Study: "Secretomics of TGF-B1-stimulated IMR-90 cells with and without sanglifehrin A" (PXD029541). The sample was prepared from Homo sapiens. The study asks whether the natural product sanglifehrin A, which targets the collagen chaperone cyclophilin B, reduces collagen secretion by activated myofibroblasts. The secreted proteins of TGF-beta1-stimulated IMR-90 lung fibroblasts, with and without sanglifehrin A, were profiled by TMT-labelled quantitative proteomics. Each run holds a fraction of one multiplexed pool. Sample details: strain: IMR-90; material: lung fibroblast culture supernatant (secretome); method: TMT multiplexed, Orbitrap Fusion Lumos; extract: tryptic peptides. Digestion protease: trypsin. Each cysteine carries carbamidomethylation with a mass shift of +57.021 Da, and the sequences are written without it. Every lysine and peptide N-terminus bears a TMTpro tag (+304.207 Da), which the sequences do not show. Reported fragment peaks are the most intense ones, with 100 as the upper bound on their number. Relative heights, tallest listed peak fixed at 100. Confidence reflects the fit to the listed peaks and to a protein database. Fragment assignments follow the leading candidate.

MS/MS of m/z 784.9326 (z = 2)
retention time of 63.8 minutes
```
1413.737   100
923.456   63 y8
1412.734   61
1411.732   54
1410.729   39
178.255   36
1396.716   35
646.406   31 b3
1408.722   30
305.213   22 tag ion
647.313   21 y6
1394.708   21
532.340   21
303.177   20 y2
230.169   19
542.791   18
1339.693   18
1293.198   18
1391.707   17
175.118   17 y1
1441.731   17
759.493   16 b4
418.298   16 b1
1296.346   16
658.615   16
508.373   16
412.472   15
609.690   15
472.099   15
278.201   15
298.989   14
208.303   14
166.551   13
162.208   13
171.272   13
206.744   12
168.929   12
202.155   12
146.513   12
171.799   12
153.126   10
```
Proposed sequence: LLDLYSAGEQR - 99%
Modifications: only the fixed ones | Error: -1.5 ppm | Matched intensity: 22% | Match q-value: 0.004 | Protein match: Matrix remodeling-associated protein 8 (MXRA8, Q9BRK3) | Position in protein: 88-98 | Neutral mass: 1567.851 Da